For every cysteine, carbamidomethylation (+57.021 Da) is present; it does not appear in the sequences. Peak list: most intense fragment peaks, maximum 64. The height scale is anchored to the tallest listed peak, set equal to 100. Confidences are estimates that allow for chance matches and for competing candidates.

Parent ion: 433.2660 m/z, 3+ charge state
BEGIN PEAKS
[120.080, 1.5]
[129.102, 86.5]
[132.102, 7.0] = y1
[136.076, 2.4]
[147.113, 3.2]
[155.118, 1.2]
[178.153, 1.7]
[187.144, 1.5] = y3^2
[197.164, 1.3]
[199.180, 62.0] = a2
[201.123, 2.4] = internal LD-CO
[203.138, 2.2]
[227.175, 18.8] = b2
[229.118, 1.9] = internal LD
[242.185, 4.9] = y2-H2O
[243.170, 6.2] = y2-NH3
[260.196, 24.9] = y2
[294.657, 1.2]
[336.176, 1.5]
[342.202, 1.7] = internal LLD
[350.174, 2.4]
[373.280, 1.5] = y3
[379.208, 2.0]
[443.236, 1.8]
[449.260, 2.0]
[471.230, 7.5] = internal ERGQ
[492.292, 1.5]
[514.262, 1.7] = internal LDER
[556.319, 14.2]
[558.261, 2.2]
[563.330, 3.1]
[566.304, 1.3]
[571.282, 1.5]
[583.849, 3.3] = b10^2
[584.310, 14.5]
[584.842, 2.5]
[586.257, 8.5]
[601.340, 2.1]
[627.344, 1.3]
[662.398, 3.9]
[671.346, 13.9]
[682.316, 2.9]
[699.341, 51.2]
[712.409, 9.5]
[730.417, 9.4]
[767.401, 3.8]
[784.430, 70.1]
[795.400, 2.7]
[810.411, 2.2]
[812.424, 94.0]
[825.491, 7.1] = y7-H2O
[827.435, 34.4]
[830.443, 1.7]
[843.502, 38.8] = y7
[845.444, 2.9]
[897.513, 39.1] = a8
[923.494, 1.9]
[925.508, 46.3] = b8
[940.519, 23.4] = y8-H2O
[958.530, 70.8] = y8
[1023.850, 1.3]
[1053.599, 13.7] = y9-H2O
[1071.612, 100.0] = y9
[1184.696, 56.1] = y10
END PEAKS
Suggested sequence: ILLDERGQIKL
Confidence in the match: 99%
Bond coverage: 7 of 10; Source protein: Dual specificity mitogen-activated protein kinase kinase 7 (MAP2K7, O14733); Neutral mass: 1296.776 Da; Order not shown by the fragments: E5-Q8

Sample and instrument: Experimental condition: organism: Homo sapiens infected with Mycobacterium bovis BCG; strain: THP-1; material: macrophage-like cells (PMA-differentiated); treatment: infection with BCG-GFP; extract: HLA class I-bound peptides (W6/32 immunoprecipitation); fraction: pooled even HPLC fractions. These peptides were analyzed without prior protease digestion. Data were collected on Orbitrap Fusion Lumos.